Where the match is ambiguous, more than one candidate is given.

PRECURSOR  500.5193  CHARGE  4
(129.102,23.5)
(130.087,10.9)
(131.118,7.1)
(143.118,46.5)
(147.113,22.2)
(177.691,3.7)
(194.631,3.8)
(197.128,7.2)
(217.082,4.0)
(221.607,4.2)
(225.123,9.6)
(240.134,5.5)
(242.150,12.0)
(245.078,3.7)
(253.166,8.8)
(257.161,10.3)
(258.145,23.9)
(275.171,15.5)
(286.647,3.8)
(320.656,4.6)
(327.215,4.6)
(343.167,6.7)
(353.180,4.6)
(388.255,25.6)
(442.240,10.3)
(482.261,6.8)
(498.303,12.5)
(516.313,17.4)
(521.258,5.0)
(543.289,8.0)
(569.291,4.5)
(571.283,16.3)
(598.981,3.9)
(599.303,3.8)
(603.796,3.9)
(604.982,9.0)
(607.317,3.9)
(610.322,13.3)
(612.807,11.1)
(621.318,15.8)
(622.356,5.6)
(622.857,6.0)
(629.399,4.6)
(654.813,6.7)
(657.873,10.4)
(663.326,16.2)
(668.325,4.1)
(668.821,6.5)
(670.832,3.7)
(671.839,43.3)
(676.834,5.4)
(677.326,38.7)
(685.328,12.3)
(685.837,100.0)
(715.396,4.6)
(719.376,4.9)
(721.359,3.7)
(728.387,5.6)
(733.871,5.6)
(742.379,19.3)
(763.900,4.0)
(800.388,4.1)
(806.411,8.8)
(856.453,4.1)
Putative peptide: (+57.02)-LRDENAERLSEIQLQK
ID confidence: 75%
Other possibilities: something unlisted (25%)
Peak identities: y1 (147.113), y2 (275.171), y3 (388.255), y3^2 (194.631), y4 (516.313), y5 (629.399), y10^2 (622.356), y11^2 (657.873), y15^3 (610.322), b2 (327.215), b3 (442.240), b4 (571.283), b5 (685.328), b5^2 (343.167), b8^2 (521.258), b10^2 (621.318), b11^2 (685.837), b12^2 (742.379), b13^2 (806.411), y1-H2O (129.102), y1-NH3 (130.087), y2-H2O (257.161), y2-NH3 (258.145), y4-H2O (498.303), b9-NH3^2 (569.291), b10-NH3^2 (612.807), b11-H2O^2 (676.834), b11-NH3^2 (677.326), b12-NH3^2 (733.871), a1 (143.118), a4 (543.289), int. SE (217.082), int. IQ (242.150), int. DE (245.078), y10^2 M+1 (622.857)

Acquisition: Protease: trypsin. The measurements used Orbitrap Exploris 480 as the mass spectrometer and HCD for fragmentation.